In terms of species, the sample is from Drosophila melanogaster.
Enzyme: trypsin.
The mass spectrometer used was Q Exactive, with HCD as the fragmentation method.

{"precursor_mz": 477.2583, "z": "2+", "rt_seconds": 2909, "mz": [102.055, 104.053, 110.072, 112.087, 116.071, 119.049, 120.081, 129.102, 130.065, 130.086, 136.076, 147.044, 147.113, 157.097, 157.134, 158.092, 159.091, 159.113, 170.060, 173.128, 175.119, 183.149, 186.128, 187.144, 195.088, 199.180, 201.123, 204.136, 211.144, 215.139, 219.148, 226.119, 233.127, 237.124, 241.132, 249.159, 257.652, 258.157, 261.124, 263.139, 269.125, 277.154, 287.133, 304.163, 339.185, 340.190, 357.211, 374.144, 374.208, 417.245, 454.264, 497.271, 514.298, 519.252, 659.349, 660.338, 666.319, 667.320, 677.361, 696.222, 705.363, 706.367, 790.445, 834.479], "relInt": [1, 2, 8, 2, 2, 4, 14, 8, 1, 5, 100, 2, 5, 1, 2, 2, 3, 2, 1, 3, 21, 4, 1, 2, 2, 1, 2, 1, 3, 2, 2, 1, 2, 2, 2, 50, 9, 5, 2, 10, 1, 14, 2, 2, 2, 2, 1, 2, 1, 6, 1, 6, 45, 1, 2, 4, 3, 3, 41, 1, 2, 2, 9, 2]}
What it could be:
1. YLYPLER (confident)
Mods: none; Calculated monoisotopic mass: 952.5018 Da; Explained intensity: 74%; Bonds covered: 6 of 6; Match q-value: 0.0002; Organism: Drosophila melanogaster; Observed mass: 952.502 Da; Peptide ends: one end was not made by the enzyme
Explained peaks: 175.119 y1; 304.163 y2; 417.245 y3; 514.298 y4; 257.652 y4++; 677.361 y5; 339.185 y5++; 790.445 y6; 277.154 b2; 158.092 y1-NH3; 287.133 y2-NH3; 497.271 y4-NH3; 659.349 y5-H2O; 660.338 y5-NH3; 249.159 a2; 183.149 int PL-CO; 211.144 int PL; 233.127 int YP-CO; 261.124 int YP; 374.208 int LYP; 102.055 Imm-E; 112.087 Imm-R-NH3; 136.076 Imm-Y